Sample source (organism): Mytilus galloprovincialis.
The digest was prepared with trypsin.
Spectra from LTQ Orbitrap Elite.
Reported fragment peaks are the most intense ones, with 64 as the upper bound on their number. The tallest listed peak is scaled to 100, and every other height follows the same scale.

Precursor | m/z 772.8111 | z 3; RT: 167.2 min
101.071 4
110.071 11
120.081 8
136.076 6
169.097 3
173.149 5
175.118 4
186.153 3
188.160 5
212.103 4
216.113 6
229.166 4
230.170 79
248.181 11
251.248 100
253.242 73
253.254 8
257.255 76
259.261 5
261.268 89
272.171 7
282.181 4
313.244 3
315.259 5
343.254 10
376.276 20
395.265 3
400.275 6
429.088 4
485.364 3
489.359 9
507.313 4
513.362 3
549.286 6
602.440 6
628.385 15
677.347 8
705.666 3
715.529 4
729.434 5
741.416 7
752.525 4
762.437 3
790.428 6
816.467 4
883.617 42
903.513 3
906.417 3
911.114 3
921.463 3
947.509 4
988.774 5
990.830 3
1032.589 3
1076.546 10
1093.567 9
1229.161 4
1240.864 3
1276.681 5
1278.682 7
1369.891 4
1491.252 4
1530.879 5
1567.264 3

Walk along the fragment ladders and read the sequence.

The precursor's neutral mass is 2315.411 Da, given m/z 772.8111 and charge 3+.

y series | from C-terminus | start H2O + H+ (19.018):
y1 376.276: +357.258 = K(+229.16)
y2 489.359: +113.083 = L/I
y3 602.440: +113.081 = L/I
y4 715.529: +113.089 = L/I
y6 883.617: +168.088 = a mass that would fit A + P
y7 1240.864: +357.247 = K(+229.16)
From the final y ion to the whole peptide (MH+): 1075.55 = a stretch that the mass alone does not identify

Beginning at a proton (1.007), read the b ions from the N-terminus:
b1 343.254: +342.247 = L/I with the terminal +229.16
b2 400.275: +57.021 = G
b3 513.362: +113.087 = L/I
b4 628.385: +115.023 = D
b5 729.434: +101.049 = T
b6 816.467: +87.033 = S
b7 947.509: +131.042 = M
b8 1076.546: +129.037 = E

Together the steps give [TMT6plex]-LGLDTSMEK[TMT6plex][168.088]LLLK[TMT6plex], with each open stretch written as its mass. I and L are not distinguished.

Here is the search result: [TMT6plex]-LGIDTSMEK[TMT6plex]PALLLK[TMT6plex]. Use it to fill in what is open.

168.088 Da is PA, whose residues add up to 168.090.
The peptide's calculated mass is 2315.411 Da.

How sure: 99%
Assigned peaks:
230.170,cleaved tag
883.617,y6
376.276,y1
628.385,b4
1076.546,b8
343.254,b1
489.359,y2
602.440,y3
400.275,b2
315.259,a1
729.434,b5
1530.879,b10
947.509,b7
282.181,int PAL
816.467,b6
715.529,y4
395.265,int PALL
1240.864,y7
513.362,b3
485.364,a3